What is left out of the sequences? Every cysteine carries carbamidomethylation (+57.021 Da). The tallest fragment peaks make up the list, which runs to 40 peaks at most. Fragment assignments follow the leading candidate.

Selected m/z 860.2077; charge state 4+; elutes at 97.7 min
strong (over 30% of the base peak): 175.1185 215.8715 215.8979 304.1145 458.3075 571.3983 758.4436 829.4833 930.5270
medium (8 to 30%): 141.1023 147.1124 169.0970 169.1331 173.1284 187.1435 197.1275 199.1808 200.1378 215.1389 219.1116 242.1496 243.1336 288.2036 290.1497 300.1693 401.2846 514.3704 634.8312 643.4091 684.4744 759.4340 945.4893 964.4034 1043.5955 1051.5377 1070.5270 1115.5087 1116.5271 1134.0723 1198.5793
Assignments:
175.1185	y1
288.2036	y2
401.2846	y3
514.3704	y4
643.4091	y5
758.4436	y6
829.4833	y7
930.5270	y8
1043.5955	y9
1134.0723	b19 2+
Leading candidate: SAKPSRPEFDWRDPLLLEEQLTADEILIR
Reliability: very likely, 90%
Alternative assignments: none close
Modified residues: none; Chemical formula: C154H245N41O48; Precursor mass error: +0.8 ppm; Bond coverage: 10 of 28; From protein: Glutaryl-CoA dehydrogenase, mitochondrial (GCDH, Q2KHZ9); Position in protein: 40-68; Measured neutral mass: 3436.802 Da

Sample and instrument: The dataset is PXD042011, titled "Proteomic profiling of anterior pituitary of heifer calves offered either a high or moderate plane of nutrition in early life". Taxon: Bos taurus. The digestion used trypsin. For these measurements the instrument was Q Exactive HF and fragmentation was done by HCD.